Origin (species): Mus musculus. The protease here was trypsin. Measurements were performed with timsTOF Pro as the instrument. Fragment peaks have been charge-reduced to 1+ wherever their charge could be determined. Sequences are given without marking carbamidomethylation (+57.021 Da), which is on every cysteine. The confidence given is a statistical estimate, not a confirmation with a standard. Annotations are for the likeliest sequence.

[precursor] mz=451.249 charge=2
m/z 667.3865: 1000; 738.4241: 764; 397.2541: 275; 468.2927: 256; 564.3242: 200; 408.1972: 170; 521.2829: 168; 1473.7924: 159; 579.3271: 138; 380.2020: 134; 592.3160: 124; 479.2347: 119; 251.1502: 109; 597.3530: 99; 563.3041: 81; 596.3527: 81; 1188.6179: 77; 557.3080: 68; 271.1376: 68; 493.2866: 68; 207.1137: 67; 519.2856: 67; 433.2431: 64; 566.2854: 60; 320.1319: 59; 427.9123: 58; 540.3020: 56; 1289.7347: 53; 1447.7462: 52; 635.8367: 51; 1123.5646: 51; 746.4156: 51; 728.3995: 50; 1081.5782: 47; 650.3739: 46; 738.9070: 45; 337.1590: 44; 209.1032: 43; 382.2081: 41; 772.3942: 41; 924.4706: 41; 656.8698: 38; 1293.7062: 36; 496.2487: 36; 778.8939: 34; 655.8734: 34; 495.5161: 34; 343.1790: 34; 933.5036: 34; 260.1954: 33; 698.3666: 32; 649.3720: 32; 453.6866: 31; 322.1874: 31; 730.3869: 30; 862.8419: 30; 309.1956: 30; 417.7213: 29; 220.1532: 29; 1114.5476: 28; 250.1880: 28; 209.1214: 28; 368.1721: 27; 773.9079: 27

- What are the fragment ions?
  y2 260.1954, y3 397.2541, y4 468.2927, y5 596.3527, y6 667.3865, y7 738.4241, y5-NH3 579.3271, a2 207.1137, internal AH 209.1032, internal HL 251.1502, internal AAQ 271.1376, internal AHL 322.1874, internal QAH 337.1590, internal AQAH 408.1972

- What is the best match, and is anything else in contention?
  YAAQAHLK (0.99)

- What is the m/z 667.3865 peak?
  The peak at m/z 667.3865 is y6: the last 6 residues (AQAHLK), charge 1+.

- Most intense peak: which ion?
  The ion at m/z 667.3865 is y6, corresponding to the last 6 residues (AQAHLK), charge 1+.

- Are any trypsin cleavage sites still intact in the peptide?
  It has none.